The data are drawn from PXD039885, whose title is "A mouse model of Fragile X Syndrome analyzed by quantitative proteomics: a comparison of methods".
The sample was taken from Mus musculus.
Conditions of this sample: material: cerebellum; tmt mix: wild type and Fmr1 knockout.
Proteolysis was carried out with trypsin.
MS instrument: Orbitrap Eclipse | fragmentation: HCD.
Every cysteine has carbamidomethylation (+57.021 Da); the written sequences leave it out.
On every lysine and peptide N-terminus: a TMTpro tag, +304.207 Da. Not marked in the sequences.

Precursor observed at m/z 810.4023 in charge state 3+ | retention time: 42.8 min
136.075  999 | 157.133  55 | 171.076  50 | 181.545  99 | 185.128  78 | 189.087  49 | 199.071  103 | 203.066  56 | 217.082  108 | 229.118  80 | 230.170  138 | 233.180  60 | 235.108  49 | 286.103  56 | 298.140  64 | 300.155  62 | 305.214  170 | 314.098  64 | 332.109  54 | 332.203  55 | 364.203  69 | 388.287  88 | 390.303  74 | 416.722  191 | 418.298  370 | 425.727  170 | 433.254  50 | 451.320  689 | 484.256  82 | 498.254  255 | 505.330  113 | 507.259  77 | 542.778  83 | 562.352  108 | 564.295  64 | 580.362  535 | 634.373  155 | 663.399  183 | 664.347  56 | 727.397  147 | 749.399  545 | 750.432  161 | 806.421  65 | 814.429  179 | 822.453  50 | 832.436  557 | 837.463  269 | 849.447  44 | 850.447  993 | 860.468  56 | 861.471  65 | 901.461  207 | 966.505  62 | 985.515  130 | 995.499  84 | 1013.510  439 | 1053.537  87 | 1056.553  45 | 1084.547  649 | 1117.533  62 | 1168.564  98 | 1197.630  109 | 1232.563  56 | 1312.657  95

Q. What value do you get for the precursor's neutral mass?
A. 2428.185 Da, where the mass equals 3 times (m/z − 1.00728).

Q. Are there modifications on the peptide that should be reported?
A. Yes, oxidation on M14.

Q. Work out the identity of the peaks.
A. imm. Y (136.075), b5 (850.447), y1 (451.320), b7 (1084.547), b5-18 (832.436), b4 (749.399), y2 (580.362), b6 (1013.510), b1 (418.298), y5-64 (837.463), y5 (901.461), y3-64 (663.399), y4 (814.429), whole tag (305.214), y4-64 (750.432), b3 (634.373), y3 (727.397), a6 (985.515), b2 (505.330), b8 (1197.630), y2-18 (562.352), int(SE) (217.082), int(SE-18) (199.071), y8-64 (1168.564), b9 (1312.657), y7-64 (1053.537), b6-18 (995.499), int(LD) (229.118), int(AL) (185.128), a1 (390.303), y3^2+ (364.203), int(SED-18) (314.098), y6-64 (966.505), y7 (1117.533), int(ALD) (300.155), int(DS) (203.066), y8 (1232.563), int(AL-28) (157.133), y3-64^2+ (332.203), int(SED) (332.109), a5 (822.453), int(SE-28) (189.087), int(YA) (235.108), a7 (1056.553)

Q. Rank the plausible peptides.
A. ISEDTYALDSESSM[Oxidation]EK (near certain, 99%)

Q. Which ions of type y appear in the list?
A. y1, y2, y3, y4, y5, y7 and y8.

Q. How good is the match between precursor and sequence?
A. A theoretical m/z of 810.4010 puts the error at +1.6 ppm.

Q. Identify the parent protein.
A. Pescadillo homolog (Pes1, Q9EQ61), residues 260 to 275.